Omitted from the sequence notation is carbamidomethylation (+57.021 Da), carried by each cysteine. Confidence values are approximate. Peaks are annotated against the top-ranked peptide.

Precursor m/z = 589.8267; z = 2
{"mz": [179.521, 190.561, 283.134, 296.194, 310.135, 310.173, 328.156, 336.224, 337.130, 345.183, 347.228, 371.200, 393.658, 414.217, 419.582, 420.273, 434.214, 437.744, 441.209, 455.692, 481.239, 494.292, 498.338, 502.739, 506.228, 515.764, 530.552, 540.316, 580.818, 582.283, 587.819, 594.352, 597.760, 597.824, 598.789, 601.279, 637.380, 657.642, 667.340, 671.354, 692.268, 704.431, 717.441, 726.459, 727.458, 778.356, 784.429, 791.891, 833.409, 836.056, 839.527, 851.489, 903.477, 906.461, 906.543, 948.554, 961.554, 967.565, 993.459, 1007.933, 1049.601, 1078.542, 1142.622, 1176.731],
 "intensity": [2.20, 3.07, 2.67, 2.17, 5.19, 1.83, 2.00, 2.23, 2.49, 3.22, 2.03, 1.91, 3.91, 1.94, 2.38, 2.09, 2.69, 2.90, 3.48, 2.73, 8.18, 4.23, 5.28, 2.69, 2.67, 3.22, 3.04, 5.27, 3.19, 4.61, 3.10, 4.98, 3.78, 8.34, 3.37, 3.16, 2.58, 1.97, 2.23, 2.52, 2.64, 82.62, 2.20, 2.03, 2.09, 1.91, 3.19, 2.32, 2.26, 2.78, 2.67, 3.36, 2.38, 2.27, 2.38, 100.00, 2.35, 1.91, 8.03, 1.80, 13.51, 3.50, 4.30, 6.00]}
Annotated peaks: y3 347.228 | y4 494.292 | y6 704.431 | y7 851.489 | y8 948.554 | y9 1049.601 | b3 328.156 | b3-H2O 310.135 | b6-H2O 667.340 | p-H2O²⁺ 580.818
Proposed sequence: ETPFPLFSIK (confidence 99%)
Modifications: none
Elemental formula: C58H87N11O15
Theoretical neutral mass: 1177.6383 Da
Precursor error: +0.5 ppm
Explained intensity: 56%
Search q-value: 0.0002
Source protein: PHD and RING finger domain-containing protein 1 (Phrf1, A6H619)
Residues: 811-820
Species: Mus musculus
Precursor neutral mass: 1177.639 Da

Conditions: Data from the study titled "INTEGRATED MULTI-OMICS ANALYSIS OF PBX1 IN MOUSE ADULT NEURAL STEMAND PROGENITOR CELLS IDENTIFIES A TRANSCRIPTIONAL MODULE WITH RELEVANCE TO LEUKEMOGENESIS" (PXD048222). This sample is of Mus musculus origin. The protease here was trypsin. The mass spectrometer used for acquisition was timsTOF Pro 2. Fragments with a clear isotope pattern were recalculated as singly charged ions.